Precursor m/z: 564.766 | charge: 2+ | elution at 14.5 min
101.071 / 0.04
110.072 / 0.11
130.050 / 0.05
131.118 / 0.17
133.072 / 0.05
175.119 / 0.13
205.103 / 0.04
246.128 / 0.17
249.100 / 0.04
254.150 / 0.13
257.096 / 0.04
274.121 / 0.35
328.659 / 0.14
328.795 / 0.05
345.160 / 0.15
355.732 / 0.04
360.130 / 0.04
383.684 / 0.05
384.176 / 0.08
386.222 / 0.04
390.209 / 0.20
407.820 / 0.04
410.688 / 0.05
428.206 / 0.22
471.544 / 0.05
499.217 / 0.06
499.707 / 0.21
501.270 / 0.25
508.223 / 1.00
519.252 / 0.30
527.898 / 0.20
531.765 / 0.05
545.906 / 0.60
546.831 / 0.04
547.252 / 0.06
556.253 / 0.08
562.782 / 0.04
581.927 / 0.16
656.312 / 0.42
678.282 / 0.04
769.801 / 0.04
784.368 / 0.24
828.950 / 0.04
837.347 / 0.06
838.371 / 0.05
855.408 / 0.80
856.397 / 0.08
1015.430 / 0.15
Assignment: IC[Carbamidomethyl]AQHEQSR (99%)
Modifications: carbamidomethylation on C2 | Elemental formula: C44H73N17O16S | Theoretical neutral mass: 1127.5142 Da | Share of listed intensity explained: 67% | Residues whose order the peaks leave open: Q7-S8
Fragment assignments: 101.071 = imm(Q); 110.072 = imm(H); 175.119 = y1; 246.128 = a2; 274.121 = b2; 328.659 = y5²⁺; 345.160 = b3; 383.684 = y6-H2O²⁺; 384.176 = y6-NH3²⁺; 390.209 = y3; 428.206 = y7²⁺; 499.217 = y8-H2O²⁺; 499.707 = y8-NH3²⁺; 508.223 = y8²⁺; 519.252 = y4; 556.253 = precursor-NH3²⁺; 656.312 = y5; 784.368 = y6; 838.371 = y7-NH3; 855.408 = y7; 1015.430 = y8

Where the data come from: Species: Homo sapiens. The sample: material: colorectal tissue, microdissected cells (FFPE); clinical group: adenoma. Protease used: trypsin. Fragmentation method: HCD.